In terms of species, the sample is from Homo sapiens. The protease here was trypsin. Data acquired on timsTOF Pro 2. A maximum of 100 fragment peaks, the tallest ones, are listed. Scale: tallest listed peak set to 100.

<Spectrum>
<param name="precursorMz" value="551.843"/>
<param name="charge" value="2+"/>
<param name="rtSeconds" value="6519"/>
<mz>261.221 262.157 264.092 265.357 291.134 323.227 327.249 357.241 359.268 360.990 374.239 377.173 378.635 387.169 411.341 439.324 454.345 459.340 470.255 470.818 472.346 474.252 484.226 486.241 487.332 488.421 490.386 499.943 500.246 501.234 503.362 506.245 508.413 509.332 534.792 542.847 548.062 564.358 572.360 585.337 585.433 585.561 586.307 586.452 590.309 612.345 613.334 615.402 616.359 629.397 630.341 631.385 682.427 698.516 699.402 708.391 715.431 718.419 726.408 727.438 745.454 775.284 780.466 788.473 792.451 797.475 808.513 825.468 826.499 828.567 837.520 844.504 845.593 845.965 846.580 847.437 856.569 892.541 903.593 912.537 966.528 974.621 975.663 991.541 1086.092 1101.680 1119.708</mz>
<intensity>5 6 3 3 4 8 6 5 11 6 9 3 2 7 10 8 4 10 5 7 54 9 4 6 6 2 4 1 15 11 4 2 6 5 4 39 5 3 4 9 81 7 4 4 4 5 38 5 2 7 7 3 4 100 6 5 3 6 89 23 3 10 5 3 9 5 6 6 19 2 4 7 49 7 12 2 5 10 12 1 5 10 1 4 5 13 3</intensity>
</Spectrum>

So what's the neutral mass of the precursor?
Take the m/z, subtract 1.00728, multiply what remains by 2, and you get 1101.671 Da.

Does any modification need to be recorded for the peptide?
No, none to report.

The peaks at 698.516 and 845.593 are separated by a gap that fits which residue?
Observed 147.077, residue mass 147.068, matched to phenylalanine (F).

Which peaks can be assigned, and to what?
359.268: y3+, 387.169: b3-H2O+, 439.324: internal LILV, 472.346: y4+, 500.246: b4-H2O+, 501.234: b4-NH3+, 542.847: prec-H2O++, 585.433: y5+, 613.334: b5-H2O+, 698.516: y6+, 726.408: b6-H2O+, 828.567: y7-NH3+, 845.593: y7+, 974.621: y8+

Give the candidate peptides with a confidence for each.
QEFLILVIK
Reliability: confident

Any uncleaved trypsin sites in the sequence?
Zero.

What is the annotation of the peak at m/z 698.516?
m/z 698.516 is due to y6+, that is, the last 6 residues (LILVIK), charge 1+.

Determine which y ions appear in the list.
y3, y4, y5, y6, y7 and y8.